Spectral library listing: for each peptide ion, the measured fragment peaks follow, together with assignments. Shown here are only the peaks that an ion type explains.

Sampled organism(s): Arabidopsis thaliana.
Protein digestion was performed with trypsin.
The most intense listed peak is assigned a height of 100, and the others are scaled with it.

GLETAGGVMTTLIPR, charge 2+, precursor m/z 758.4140
143.118=18 (a2) / 171.113=19 (b2) / 175.119=14 (y1)
213.087=10 (internal ET-H2O) / 215.141=5 (internal TL) / 231.098=4 (internal ET)
272.172=36 (y2) / 300.157=8 (b3) / 383.190=6 (b4-H2O)
385.252=10 (y3) / 454.229=12 (b5-H2O) / 472.239=9 (b5)
700.436=18 (y6) / 749.414=7 (precursor-H2O 2+) / 831.471=52 (y7)
930.537=16 (y8) / 987.561=17 (y9) / 1044.589=100 (y10)
1115.632=46 (y11) / 1216.664=30 (y12)
Confidence: 99%

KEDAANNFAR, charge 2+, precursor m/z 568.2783
158.092=2 (y1-NH3) / 175.118=16 (y1) / 240.133=17 (b2-H2O)
258.144=4 (b2) / 559.766=11 (precursor-NH3 2+) / 621.308=18 (y5)
692.340=29 (y6) / 763.385=52 (y7) / 878.408=99 (y8)
990.418=5 (y9-NH3) / 1007.451=100 (y9)
Confidence: 99%